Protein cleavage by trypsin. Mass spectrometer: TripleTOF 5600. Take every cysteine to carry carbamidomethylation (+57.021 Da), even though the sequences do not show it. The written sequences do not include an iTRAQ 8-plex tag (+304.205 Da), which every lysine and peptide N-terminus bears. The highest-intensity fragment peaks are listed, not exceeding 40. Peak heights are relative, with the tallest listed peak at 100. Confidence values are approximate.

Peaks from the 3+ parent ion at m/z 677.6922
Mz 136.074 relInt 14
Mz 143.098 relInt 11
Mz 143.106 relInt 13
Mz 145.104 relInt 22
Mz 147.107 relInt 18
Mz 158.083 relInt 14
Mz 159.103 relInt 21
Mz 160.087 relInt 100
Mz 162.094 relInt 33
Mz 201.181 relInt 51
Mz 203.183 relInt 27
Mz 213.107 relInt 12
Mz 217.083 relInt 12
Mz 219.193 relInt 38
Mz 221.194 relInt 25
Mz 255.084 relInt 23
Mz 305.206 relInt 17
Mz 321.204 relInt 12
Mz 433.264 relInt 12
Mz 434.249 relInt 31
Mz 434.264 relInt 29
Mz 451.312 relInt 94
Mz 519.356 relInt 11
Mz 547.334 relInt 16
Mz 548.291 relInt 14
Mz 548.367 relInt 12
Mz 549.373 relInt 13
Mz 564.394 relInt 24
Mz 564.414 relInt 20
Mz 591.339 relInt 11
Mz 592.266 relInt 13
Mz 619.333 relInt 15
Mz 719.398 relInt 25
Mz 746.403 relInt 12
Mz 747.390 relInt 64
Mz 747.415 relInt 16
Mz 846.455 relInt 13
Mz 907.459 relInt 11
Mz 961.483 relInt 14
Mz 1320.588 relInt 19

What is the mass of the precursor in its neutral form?
Mass (neutral) 2030.055 Da, computed as (m/z − 1.00728) × 3.

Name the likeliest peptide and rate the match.
EGGAGAVDEDDFIK (strong)

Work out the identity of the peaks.
451.312 -> y1, 747.390 -> b6, 434.249 -> b1, 564.394 -> y2, 1320.588 -> b11, 619.333 -> b4, 548.291 -> b3, 961.483 -> b8, 846.455 -> b7, 591.339 -> a4

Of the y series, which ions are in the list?
y1 and y2.

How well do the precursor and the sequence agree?
Error +6.4 ppm vs. calculated m/z 677.6879.

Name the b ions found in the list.
b1, b3, b4, b6, b7, b8 and b11.

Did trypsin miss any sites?
There are none.